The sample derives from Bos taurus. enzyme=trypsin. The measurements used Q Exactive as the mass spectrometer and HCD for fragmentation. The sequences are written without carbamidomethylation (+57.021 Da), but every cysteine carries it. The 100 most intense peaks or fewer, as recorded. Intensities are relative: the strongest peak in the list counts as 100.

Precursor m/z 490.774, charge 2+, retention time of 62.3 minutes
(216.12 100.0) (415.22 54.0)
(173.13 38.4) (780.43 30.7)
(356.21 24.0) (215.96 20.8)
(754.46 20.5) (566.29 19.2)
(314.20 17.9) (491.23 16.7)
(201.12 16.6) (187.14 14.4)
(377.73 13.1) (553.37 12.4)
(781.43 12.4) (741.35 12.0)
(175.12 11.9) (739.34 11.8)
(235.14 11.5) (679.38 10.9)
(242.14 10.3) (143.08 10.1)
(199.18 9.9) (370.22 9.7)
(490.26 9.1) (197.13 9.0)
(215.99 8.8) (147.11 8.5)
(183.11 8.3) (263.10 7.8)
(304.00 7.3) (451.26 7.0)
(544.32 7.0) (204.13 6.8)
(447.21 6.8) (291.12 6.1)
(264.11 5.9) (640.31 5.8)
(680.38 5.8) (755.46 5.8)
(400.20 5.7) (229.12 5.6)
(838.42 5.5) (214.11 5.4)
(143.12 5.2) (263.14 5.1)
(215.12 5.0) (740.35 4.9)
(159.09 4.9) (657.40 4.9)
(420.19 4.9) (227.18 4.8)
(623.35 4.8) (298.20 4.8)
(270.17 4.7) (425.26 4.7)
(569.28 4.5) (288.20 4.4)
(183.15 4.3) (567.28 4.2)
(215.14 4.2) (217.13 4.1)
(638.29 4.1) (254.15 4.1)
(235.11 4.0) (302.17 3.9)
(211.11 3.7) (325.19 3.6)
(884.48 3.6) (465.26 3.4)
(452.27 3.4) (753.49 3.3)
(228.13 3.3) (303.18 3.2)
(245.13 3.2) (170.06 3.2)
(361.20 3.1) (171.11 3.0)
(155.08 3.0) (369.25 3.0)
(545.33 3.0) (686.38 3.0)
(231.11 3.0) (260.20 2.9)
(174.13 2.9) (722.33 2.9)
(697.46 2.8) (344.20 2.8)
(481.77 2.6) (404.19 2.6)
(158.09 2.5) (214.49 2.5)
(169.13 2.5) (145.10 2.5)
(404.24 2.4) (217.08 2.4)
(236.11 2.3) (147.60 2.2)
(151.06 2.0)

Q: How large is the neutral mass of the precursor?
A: Evaluating 2 × (m/z − 1.00728) gives 979.533 Da.

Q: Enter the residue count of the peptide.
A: 8 residues.

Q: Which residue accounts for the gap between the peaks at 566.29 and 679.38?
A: Delta = 113.09; match: leucine or isoleucine (L/I) (residue mass 113.08).

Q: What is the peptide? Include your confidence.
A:
1. SLTIDYIR, secure, 99%

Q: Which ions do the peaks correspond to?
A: a2 173.13, y6 780.43, y4 566.29, b2 201.12, y6+i 781.43, y1 175.12, y5 679.38, b2-18 183.11, y3 451.26, y5+i 680.38, y2 288.20, b3 302.17, a2+i 174.13, parent-18^2 481.77, y1-17 158.09